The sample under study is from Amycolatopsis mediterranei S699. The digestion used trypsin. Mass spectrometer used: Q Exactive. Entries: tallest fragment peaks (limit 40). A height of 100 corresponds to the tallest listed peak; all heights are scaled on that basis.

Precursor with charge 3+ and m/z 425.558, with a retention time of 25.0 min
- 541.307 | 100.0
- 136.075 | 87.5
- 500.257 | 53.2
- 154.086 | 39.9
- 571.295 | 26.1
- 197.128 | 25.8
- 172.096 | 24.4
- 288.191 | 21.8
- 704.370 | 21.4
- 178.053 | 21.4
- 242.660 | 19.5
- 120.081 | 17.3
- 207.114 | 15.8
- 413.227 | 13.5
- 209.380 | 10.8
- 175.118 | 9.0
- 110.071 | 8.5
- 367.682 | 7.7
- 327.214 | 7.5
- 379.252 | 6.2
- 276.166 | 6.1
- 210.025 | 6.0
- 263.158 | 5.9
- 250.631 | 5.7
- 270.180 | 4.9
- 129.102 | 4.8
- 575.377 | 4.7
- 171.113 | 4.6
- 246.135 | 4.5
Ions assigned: {"Imm-H": 110.071, "b2-17^2": 120.081, "Imm-Y": 136.075, "int(VA)": 171.113, "y1": 175.118, "y3^2": 207.114, "y4^2": 250.631, "int(VAV)": 270.180, "y2": 276.166, "b3": 327.214, "y6^2": 367.682, "y3": 413.227, "y4": 500.257, "b5": 541.307, "y5": 571.295, "b6": 704.370}
Best hit: RVAVDYASHTR (prob. 0.99)
PTMs: none
Monoisotopic mass: 1273.6527 Da
Explained intensity: 67%
Bonds covered: 7 of 10
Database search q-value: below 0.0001
Order not fixed by the main ion series: R1-A3, V4-D5